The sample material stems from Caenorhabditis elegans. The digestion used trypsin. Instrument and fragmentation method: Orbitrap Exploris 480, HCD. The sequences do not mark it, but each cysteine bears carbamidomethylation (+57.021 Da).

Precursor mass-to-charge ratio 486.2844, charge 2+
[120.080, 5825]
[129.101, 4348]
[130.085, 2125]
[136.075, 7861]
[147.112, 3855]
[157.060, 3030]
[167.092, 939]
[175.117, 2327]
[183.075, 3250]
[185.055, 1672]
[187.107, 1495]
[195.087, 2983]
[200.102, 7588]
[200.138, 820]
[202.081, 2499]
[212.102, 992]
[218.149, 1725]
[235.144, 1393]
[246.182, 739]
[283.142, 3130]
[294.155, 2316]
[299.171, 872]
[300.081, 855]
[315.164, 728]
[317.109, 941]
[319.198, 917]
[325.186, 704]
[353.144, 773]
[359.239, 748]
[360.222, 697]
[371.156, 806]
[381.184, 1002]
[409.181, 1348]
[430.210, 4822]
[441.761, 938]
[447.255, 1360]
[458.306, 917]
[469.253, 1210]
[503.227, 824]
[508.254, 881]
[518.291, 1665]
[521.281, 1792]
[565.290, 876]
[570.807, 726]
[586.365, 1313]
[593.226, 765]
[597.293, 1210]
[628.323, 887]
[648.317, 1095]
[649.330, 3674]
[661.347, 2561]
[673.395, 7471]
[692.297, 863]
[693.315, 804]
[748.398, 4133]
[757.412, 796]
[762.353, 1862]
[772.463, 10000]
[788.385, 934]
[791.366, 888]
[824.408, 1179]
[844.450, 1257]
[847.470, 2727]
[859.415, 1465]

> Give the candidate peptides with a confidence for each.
{"AQVSQVLAR": "99%"}

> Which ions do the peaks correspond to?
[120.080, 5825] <?>
[129.101, 4348] <?>
[130.085, 2125] <?>
[136.075, 7861] <?>
[147.112, 3855] <?>
[157.060, 3030] <?>
[167.092, 939] <?>
[175.117, 2327] <y1>
[183.075, 3250] <b2-NH3>
[185.055, 1672] <?>
[187.107, 1495] <?>
[195.087, 2983] <?>
[200.102, 7588] <b2>
[200.138, 820] <?>
[202.081, 2499] <?>
[212.102, 992] <?>
[218.149, 1725] <?>
[235.144, 1393] <?>
[246.182, 739] <?>
[283.142, 3130] <?>
[294.155, 2316] <?>
[299.171, 872] <b3>
[300.081, 855] <?>
[315.164, 728] <int QVS>
[317.109, 941] <?>
[319.198, 917] <?>
[325.186, 704] <?>
[353.144, 773] <?>
[359.239, 748] <y3>
[360.222, 697] <?>
[371.156, 806] <?>
[381.184, 1002] <?>
[409.181, 1348] <?>
[430.210, 4822] <?>
[441.761, 938] <y8-H2O++>
[447.255, 1360] <?>
[458.306, 917] <y4>
[469.253, 1210] <?>
[503.227, 824] <?>
[508.254, 881] <?>
[518.291, 1665] <?>
[521.281, 1792] <?>
[565.290, 876] <?>
[570.807, 726] <?>
[586.365, 1313] <y5>
[593.226, 765] <?>
[597.293, 1210] <?>
[628.323, 887] <?>
[648.317, 1095] <?>
[649.330, 3674] <?>
[661.347, 2561] <?>
[673.395, 7471] <y6>
[692.297, 863] <?>
[693.315, 804] <?>
[748.398, 4133] <?>
[757.412, 796] <?>
[762.353, 1862] <?>
[772.463, 10000] <y7>
[788.385, 934] <?>
[791.366, 888] <?>
[824.408, 1179] <?>
[844.450, 1257] <?>
[847.470, 2727] <?>
[859.415, 1465] <?>

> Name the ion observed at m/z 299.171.
At m/z 299.171: b3, corresponding to the first 3 residues (AQV), charge 1+.